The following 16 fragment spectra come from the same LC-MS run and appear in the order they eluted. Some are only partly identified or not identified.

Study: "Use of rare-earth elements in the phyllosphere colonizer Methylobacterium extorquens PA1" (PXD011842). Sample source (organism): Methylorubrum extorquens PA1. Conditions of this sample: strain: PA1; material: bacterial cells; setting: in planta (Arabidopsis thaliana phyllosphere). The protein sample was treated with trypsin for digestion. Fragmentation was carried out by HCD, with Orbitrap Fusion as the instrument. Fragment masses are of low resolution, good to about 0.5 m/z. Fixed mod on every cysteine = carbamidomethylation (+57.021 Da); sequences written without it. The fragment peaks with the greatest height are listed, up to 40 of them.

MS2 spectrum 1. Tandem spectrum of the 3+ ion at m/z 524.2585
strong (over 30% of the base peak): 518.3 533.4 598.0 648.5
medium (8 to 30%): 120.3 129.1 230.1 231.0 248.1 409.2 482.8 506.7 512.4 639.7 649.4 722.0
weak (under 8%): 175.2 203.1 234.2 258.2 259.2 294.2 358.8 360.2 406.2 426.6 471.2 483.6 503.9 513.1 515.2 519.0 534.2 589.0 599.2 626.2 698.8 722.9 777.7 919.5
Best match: QFTETFTEQQRR - very strong, 99%
Calculated monoisotopic mass: 1569.7536 Da
Assignments: 518.3 p-H2O^3, 648.5 y10^2, 533.4 y8^2, 598.0 y9^2, 722.0 y11^2, 409.2 y6^2, 230.1 y3^2, 482.8 y7^2, 120.3 immonium F, 248.1 a2, 639.7 y10-H2O^2 or y10-NH3^2, 360.2 b3-NH3, 259.2 b2-NH3, 358.8 y5^2, 175.2 y1, 294.2 y4^2, 258.2 b2-H2O, 698.8 b11^2

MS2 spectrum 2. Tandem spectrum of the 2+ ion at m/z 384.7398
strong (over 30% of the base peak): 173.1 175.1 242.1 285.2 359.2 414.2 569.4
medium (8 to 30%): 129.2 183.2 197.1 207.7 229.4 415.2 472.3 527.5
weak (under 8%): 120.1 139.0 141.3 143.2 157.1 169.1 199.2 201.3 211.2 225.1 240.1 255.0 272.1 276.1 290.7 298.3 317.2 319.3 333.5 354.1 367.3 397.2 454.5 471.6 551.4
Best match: AGLIPAAR - very strong, 99%
Calculated monoisotopic mass: 767.4654 Da
Assignments: 414.2 y4, 242.1 b3, 175.1 y1, 415.2 y4+i, 207.7 y4^2, 527.5 y5, 129.2 b2, 397.2 y4-NH3, 317.2 y3, 157.1 y1-H2O

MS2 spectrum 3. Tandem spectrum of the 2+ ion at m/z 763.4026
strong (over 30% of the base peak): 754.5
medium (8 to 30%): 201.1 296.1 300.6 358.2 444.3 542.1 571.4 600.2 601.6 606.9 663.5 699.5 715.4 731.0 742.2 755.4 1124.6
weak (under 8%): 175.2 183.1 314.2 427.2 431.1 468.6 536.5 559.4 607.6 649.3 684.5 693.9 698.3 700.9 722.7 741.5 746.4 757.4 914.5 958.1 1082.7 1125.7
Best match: EALAPLTDDRPTAR - very strong, 99%
Calculated monoisotopic mass: 1524.7896 Da
Assignments: 754.5 p-H2O^2, 600.2 y5, 571.4 y10^2, 715.4 y6, 542.1 b10^2, 1124.6 y10-NH3, 663.5 y12^2, 296.1 b3-H2O, 201.1 b2, 444.3 y4, 606.9 y11^2, 1125.7 y10-NH3+i, 175.2 y1, 1082.7 b10, 314.2 b3, 427.2 y4-NH3, 914.5 y8-NH3, 183.1 b2-H2O, 698.3 y6-NH3

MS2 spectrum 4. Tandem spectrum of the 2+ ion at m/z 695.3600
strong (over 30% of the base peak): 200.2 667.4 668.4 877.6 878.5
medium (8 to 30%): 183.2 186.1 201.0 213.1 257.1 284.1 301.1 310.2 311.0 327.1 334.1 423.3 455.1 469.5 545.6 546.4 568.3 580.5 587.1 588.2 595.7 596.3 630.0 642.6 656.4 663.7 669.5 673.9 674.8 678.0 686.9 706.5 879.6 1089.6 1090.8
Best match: AQTPDPIPGGSPPR - strong, 90%
Calculated monoisotopic mass: 1388.7048 Da
Assignments: 667.4 y7, 200.2 b2, 668.4 y7+i, 877.6 y9, 301.1 b3, 183.2 b2-NH3, 1089.6 y11, 545.6 y11^2

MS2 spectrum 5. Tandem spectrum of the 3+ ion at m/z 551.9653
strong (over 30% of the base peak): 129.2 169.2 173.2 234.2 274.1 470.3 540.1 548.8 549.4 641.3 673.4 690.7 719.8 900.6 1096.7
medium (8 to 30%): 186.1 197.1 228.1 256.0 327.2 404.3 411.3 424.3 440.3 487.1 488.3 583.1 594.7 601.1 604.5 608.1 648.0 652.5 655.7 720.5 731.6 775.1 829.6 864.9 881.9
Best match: DGTVGQPVAGVPKVDSK - very strong, 99%
Calculated monoisotopic mass: 1652.8733 Da
Assignments: 548.8 y11^2, 690.7 y14^2, 900.6 y9, 234.2 y2, 673.4 y6, 274.1 b3, 173.2 b2, 129.2 y1-H2O, 1096.7 y11, 540.1 b12^2, 641.3 y13^2, 829.6 y8, 404.3 b9-H2O^2

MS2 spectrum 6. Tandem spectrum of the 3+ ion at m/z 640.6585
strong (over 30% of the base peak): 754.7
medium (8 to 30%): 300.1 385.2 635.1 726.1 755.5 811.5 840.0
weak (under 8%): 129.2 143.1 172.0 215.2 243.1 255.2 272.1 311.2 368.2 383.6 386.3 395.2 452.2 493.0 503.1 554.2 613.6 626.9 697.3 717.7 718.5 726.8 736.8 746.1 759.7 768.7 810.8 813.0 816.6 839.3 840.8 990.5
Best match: GGGAGIGGGGFRGGGAGLAGGGFR - strong, 90%
Calculated monoisotopic mass: 1918.9510 Da; Source protein: Lectin-like protein BA14k (KEC54_17715, A0AAX3WA02)
Assignments: 754.7 y18^2, 726.1 y17^2, 385.2 a6, 300.1 b5, 172.0 b3, 839.3 y20^2, 697.3 y16^2, 452.2 b7-H2O, 243.1 b4

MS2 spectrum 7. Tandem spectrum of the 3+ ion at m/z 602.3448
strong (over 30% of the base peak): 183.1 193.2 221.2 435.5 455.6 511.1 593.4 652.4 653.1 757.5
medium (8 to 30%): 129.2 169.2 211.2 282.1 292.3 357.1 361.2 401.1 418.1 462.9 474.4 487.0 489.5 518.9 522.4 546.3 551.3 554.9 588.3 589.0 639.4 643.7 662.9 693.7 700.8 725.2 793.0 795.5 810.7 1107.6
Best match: GYAPIPVAIQINHAGRK - strong, 90%
Calculated monoisotopic mass: 1804.0108 Da; Source protein: Putative NADH:flavin oxidoreductase/NADH oxidase (TK0001_3627, A0A2N9ASC7)
Assignments: 652.4 y12^2, 757.5 y14^2, 193.2 a2, 435.5 y12^3, 221.2 b2, 551.3 y5-NH3, 361.2 a4, 793.0 y15^2, 795.5 y7, 129.2 y1-H2O, 1107.6 y10, 292.3 b3, 518.9 y9^2

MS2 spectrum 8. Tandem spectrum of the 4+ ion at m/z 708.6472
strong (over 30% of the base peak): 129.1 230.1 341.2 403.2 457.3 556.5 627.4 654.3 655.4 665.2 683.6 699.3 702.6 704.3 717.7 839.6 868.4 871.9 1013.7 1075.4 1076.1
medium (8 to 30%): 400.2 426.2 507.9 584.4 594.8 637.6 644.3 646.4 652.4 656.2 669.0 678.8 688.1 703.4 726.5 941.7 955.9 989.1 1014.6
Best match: TKGGIIIPDTAKEKPQEGEIVAVGPGAR - strong, 90%
Calculated monoisotopic mass: 2830.5553 Da
Assignments: 1075.4 y21^2, 457.3 y5 or b5, 868.4 y26^3, 627.4 y7, 556.5 y6, 704.3 p-H2O^4, 839.6 y9, 230.1 b2, 665.2 b19^3, 683.6 b7, 400.2 y4, 726.5 y8, 646.4 y19^3

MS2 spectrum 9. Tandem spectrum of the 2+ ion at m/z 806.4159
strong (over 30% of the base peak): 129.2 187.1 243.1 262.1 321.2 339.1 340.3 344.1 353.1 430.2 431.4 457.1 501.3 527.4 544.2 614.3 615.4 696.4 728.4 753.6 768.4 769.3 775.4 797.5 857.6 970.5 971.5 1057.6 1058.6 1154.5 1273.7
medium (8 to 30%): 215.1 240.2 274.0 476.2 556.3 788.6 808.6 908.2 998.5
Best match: [-17.0265]-QKVSESIEINAPADK - very strong, 99%
Calculated monoisotopic mass: 1610.8152 Da
Assignments: 1057.6 y10, 430.2 y4, 1273.7 y12, 501.3 y5, 339.1 b3, 857.6 y8, 615.4 y6, 1058.6 y10+i, 321.2 b3-H2O, 262.1 y2, 728.4 y7, 797.5 p-H2O^2, 129.2 y1-H2O, 970.5 y9, 556.3 b10^2, 240.2 b2

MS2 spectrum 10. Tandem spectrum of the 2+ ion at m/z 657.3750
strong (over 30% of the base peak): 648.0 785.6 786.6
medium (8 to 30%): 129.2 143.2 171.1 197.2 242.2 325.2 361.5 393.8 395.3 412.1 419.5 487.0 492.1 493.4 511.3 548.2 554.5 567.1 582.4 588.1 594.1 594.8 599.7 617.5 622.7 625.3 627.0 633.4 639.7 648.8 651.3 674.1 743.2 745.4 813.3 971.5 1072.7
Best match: AVATSVPIETAVR - strong, 90%
Calculated monoisotopic mass: 1312.7351 Da; Source protein: Quinoprotein relay system zinc metallohydrolase 2 (KEC54_10085, A0AAX3WJV3)
Assignments: 785.6 y7, 648.0 p-H2O^2, 786.6 y7+i, 143.2 a2, 242.2 b3, 971.5 y9, 171.1 b2, 511.3 b6-H2O, 1072.7 y10, 325.2 b4-H2O

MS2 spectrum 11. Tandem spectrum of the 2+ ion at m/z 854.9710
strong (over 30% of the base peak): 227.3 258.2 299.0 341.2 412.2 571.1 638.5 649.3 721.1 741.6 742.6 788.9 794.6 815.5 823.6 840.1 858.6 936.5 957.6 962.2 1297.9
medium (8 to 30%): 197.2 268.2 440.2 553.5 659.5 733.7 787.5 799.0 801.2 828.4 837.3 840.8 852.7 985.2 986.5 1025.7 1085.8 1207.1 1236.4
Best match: LLNAPDGAVAGAVAVNTR - strong, 90%
Calculated monoisotopic mass: 1707.9268 Da
Assignments: 341.2 b3, 1297.9 y14, 858.6 y9, 957.6 y10, 227.3 b2, 649.3 y14^2, 412.2 b4, 787.5 y8, 659.5 y6, 1085.8 y12

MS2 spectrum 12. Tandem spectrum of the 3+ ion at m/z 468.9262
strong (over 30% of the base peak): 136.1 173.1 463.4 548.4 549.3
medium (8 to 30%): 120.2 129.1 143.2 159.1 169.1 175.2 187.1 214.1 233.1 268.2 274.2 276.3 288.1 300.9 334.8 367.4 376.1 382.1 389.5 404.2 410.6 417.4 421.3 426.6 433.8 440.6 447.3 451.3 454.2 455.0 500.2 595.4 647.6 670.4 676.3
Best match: AAAPVANYVPYIR - very strong, 99%
Calculated monoisotopic mass: 1403.7561 Da; Source protein: Endoribonuclease L-PSP (BK022_25960, A0A1S1P1T9)
Assignments: 548.4 y4, 549.3 y4+i, 136.1 immonium Y, 451.3 y3, 143.2 b2, 595.4 b7, 288.1 y2, 647.6 y5, 175.2 y1, 214.1 b3

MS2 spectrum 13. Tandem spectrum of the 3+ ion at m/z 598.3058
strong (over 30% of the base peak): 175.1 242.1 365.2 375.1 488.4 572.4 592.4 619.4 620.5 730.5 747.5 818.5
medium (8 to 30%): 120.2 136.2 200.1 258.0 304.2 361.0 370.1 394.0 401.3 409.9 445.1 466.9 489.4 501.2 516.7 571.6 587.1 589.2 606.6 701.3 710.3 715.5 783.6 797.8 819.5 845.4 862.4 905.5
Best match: GAIQNYTGGLAQMLAER - very strong, 99%
Calculated monoisotopic mass: 1791.8938 Da
Assignments: 488.4 y4, 747.5 y6, 619.4 y5, 818.5 y7, 592.4 p-H2O^3, 375.1 y3, 620.5 y5+i, 730.5 b7-H2O or y6-NH3, 242.1 b3, 175.1 y1, 136.2 immonium Y, 370.1 b4, 304.2 y2, 710.3 b14^2, 819.5 y7+i, 409.9 y7^2, 862.4 b9, 489.4 y4+i, 845.4 b9-NH3

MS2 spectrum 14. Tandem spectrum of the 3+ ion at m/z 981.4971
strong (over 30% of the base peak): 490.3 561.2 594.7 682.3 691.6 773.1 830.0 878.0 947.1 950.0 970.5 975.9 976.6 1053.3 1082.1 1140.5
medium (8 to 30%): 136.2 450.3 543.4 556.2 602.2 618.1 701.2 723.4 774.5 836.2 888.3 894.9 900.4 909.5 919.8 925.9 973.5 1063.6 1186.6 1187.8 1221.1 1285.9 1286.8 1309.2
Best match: IGDHTTNVAETIEYLVTGETPTAERPK - strong, 90%
Calculated monoisotopic mass: 2941.4669 Da; Source protein: Phosphate-specific transport system accessory protein PhoU (phoU, A0A1S1P8I1)
Assignments: 691.6 b13^2, 773.1 b14^2, 975.9 p-H2O^3, 1053.3 y19^2, 1285.9 y12, 1186.6 y11, 1286.8 y12+i, 136.2 immonium Y, 602.2 y16^3, 450.3 y8^2, 701.2 y6, 909.5 b9, 543.4 y10^2

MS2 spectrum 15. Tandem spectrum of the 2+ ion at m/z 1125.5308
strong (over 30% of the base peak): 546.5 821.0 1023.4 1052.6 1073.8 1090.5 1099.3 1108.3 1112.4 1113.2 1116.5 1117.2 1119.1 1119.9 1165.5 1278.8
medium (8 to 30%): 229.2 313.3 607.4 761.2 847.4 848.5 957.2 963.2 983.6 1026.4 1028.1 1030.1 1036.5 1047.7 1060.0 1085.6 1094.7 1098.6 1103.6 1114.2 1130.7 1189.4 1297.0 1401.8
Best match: IWDEVEAELLEDFDNKER - weak, 60%
Assignments: 1116.5 p-H2O^2, 1278.8 y10, 546.5 y4, 1052.6 y8, 1165.5 y9, 1085.6 b9

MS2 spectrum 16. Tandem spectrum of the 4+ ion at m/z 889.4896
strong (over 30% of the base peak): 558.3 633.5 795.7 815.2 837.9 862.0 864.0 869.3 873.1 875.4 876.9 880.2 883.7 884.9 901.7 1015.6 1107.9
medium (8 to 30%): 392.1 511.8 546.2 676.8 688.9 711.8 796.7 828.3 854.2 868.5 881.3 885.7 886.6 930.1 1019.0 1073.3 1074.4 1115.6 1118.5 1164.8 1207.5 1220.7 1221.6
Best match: RNVRPLEPGAGLDLTPDLLADILPGTGAVSVSANR - weak, 60%
Assignments: 1107.9 b21^2, 558.3 y12^2, 795.7 b15^2, 901.7 b17^2, 633.5 y6, 1220.7 b23^2, 1115.6 y12, 868.5 y18-H2O^2, 676.8 b19^3, 546.2 y5